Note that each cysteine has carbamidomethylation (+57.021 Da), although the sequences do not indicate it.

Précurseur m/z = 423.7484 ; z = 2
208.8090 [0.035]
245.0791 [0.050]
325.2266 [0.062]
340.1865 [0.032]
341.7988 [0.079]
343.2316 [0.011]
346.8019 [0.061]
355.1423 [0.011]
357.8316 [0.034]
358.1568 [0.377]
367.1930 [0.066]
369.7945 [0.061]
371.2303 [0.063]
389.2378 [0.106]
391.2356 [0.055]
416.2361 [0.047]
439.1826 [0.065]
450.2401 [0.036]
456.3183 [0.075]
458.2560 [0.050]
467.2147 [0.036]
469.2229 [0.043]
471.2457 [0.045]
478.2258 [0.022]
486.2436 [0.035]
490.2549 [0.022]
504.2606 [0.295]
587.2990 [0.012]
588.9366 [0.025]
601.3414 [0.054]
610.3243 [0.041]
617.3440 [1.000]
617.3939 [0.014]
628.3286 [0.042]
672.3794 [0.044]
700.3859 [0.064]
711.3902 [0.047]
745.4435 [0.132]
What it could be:
1. TKLDELK (90%)
Monoisotopic mass: 845.4858 Da; Precursor mass error: -4.2 ppm; Explained intensity: 66%; Backbone bonds with an ion: 6 of 6; Precursor neutral mass: 845.482 Da; Residues the ladder does not order: none
Ion assignments:
  389.2378 y(3)
  504.2606 y(4)
  617.3440 y(5)
  745.4435 y(6)
  343.2316 b(3)
  458.2560 b(4)
  587.2990 b(5)
  700.3859 b(6)
  371.2303 y(3)-H2O
  486.2436 y(4)-H2O
  325.2266 b(3)-H2O
  358.1568 int. LDE

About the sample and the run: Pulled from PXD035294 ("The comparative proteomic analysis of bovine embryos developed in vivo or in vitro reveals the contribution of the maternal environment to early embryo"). Sample: Bos taurus. The study compares the proteome of bovine embryos developed in vivo (recovered from superovulated, inseminated donors) with embryos produced in vitro, to assess the maternal contribution to early development. Pools of 4 grade-1 embryos at five stages (4-6 cell, 8-12 cell, morula, compact morula, blastocyst) were analysed by label-free quantitative nanoLC-MS/MS, with 3-4 pools per origin and stage. The sample: material: pool of 4 embryos; time: 8-12 cell stage. enzyme=trypsin. Note that the instrument was timsTOF.